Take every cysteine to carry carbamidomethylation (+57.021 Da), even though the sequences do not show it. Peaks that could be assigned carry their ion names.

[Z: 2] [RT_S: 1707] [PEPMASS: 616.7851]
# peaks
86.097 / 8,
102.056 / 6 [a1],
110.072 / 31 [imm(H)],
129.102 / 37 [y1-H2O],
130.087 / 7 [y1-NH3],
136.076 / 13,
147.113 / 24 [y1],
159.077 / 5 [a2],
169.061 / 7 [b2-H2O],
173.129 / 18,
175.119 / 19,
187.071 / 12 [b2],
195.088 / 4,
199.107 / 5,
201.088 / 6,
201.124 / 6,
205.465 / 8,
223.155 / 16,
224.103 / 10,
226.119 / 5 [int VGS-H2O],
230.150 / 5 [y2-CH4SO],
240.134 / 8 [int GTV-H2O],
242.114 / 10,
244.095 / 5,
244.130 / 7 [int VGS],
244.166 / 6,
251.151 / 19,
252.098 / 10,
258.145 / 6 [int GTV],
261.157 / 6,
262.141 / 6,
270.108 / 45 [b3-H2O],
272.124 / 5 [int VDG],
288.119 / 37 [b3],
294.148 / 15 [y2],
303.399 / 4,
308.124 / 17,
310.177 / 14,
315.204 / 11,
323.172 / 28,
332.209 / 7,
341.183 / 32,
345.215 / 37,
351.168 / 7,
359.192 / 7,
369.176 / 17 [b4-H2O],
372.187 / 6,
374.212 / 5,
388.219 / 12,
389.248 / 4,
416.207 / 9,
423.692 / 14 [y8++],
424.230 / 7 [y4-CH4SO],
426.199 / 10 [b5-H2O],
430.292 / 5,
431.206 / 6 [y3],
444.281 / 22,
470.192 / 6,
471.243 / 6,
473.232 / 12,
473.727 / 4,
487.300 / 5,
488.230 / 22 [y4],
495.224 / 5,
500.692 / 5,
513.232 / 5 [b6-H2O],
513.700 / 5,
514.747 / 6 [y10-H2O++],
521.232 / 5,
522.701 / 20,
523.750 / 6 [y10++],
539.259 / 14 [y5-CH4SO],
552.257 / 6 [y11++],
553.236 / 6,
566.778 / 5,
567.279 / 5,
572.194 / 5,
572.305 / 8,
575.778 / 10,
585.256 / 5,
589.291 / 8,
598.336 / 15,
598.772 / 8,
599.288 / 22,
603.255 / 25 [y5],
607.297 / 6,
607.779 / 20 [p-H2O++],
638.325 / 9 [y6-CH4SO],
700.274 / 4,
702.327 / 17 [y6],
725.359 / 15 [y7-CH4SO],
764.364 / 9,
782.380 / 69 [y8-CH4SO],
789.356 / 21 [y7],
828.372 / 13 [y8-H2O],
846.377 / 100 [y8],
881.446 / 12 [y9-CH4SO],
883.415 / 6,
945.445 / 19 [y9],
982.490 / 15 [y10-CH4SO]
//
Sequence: EGTVGSVDGHM(+15.99)K (0.99)
Mods: oxidation on M11; Formula: C49H81N15O20S; Calculated mass: 1231.5503 Da; Explained intensity: 54%; Backbone bonds with an ion: 11 of 11; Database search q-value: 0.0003; From protein: DNA-directed RNA polymerase III subunit RPC6 (POLR3F, Q9H1D9); Location: 257-268; Stretches of unproven order: none

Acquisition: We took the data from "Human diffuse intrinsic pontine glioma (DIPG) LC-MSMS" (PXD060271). The biological source of the sample is Homo sapiens. Digestion was done with trypsin. The spectra come from Q Exactive HF, and fragmentation was by HCD.